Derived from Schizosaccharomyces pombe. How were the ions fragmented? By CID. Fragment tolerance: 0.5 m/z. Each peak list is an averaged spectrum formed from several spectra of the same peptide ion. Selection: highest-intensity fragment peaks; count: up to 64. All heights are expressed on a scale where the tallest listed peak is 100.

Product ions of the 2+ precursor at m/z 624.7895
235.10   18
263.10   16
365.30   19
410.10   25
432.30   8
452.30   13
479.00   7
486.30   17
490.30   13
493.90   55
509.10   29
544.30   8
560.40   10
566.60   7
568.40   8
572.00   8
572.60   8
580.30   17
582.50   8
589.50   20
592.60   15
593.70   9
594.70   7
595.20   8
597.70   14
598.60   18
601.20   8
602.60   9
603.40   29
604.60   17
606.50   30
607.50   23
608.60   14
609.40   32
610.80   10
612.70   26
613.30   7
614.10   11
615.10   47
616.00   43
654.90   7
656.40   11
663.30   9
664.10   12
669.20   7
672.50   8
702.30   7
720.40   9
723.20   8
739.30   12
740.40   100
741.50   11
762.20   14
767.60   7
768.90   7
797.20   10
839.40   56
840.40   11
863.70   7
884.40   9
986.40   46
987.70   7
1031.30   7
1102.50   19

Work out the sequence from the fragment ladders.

The 2+ precursor at m/z 624.7895 corresponds to a neutral mass of 1247.564 Da.

Start at 19.018 (water plus a proton) and follow the y series from the C-terminus:
y(n) 365.30: +346.28 = a gap, not read here
y(n) 452.30: +87.00 = S
y(n) 580.30: +128.00 = K/Q
y(n) 740.40: +160.10 = tentatively C + G, order unknown
y(n) 839.40: +99.00 = V
y(n) 986.40: +147.00 = F
Subtracting the last y ion from MH+: 262.17 = tentatively D + F, or D + M(+15.99), or M + M, or V + Y, order unknown

b series from the N-terminal end, starting value H+ (1.007):
b2 263.10: +262.09 = tentatively D + F, or D + M(+15.99), or M + M, or V + Y, order unknown
b3 410.10: +147.00 = F
b4 509.10: +99.00 = V
b(n) 669.20: +160.10 = tentatively C + G, order unknown
b(n) 797.20: +128.00 = K/Q
b(n) 884.40: +87.20 = S
b(n) 1031.30: +146.90 = F
b(n) 1102.50: +71.20 = A
Final b -> MH+ less water: 128.06 = K/Q

That gives <262.09>FV<160.10>(K/Q)SFA(K/Q); these steps do not settle the rest.

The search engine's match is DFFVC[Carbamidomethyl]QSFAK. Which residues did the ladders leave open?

The gap of 262.09 is DF, calculated 262.095.
The gap of 160.10 is C[Carbamidomethyl], calculated 160.031.
Total: 1247.564 Da calculated, 1247.564 Da from the precursor.

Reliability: 0.99
Assigned peaks: 365.30 [y3+]; 452.30 [y4+]; 580.30 [y5+]; 740.40 [y6+]; 839.40 [y7+]; 986.40 [y8+]; 493.90 [y8++]; 263.10 [b2+]; 410.10 [b3+]; 509.10 [b4+]; 669.20 [b5+]; 797.20 [b6+]; 884.40 [b7+]; 1031.30 [b8+]; 1102.50 [b9+]; 723.20 [y6-NH3+]; 235.10 [a2+]; 741.50 [y6+ 13C]; 840.40 [y7+ 13C]